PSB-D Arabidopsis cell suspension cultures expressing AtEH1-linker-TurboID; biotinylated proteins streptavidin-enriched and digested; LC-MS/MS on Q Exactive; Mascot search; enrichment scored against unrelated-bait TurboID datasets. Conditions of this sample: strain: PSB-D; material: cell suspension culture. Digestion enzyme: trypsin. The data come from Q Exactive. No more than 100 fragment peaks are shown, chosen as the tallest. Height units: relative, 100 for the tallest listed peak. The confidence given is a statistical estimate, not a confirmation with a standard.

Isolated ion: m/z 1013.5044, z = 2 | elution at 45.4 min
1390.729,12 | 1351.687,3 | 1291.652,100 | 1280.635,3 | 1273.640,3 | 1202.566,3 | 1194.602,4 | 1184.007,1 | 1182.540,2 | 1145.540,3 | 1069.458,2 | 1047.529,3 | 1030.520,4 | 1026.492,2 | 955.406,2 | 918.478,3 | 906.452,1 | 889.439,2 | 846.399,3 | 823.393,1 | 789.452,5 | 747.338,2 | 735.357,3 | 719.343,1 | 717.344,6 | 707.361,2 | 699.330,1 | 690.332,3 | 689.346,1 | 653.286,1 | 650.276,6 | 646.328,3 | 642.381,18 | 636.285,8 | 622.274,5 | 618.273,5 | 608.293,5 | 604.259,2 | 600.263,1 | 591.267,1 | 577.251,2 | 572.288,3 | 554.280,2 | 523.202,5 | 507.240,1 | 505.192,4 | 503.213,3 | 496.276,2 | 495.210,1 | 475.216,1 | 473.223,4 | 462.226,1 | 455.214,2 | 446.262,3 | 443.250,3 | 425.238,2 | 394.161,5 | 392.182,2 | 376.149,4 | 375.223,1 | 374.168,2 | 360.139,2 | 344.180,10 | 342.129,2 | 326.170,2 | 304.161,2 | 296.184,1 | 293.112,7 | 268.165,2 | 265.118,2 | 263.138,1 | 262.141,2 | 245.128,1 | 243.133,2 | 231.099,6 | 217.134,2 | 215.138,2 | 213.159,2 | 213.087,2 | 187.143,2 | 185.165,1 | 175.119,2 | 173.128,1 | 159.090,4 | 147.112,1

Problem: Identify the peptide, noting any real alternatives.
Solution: YETELVPFEEFPVALDK, probability 99%

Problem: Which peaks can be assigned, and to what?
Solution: y1 147.112; y2 262.141; y3 375.223; y4 446.262; y6 642.381; y7 789.452; y8 918.478; y9 1047.529; y10 1194.602; y11 1291.652; y11(2+) 646.328; y12 1390.729; b2 293.112; b3 394.161; b4 523.202; b5 636.285; b6 735.357; y9-NH3 1030.520; y11-H2O 1273.640; b3-H2O 376.149; b4-H2O 505.192; b5-H2O 618.273; b6-H2O 717.344; a2 265.118; a4 495.210; a5 608.293; a6 707.361; int(LV-CO) 185.165; int(ET-H2O) 213.087; int(LV) 213.159; int(EL-CO) 215.138; int(PF-CO) 217.134; int(ET) 231.099; int(EL) 243.133; int(PF) 245.128; int(PVA) 268.165; int(TEL-H2O) 326.170; int(ETE-H2O) 342.129; int(TEL) 344.180; int(ETE) 360.139; int(PFE) 374.168; int(TELV) 443.250; int(ETEL) 473.223; int(PVALD) 496.276; int(PFEE) 503.213; int(PFEEF) 650.276; int(PFEEFP) 747.338

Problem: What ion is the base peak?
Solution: The identity of the m/z 1291.652 peak is y11: the last 11 residues (PFEEFPVALDK), charge 1+.

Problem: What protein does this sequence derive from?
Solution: Enoyl-[acyl-carrier-protein] reductase, mitochondrial (At3g45770, Q8LCU7), residues 344 to 360 (shared; other genes: 1).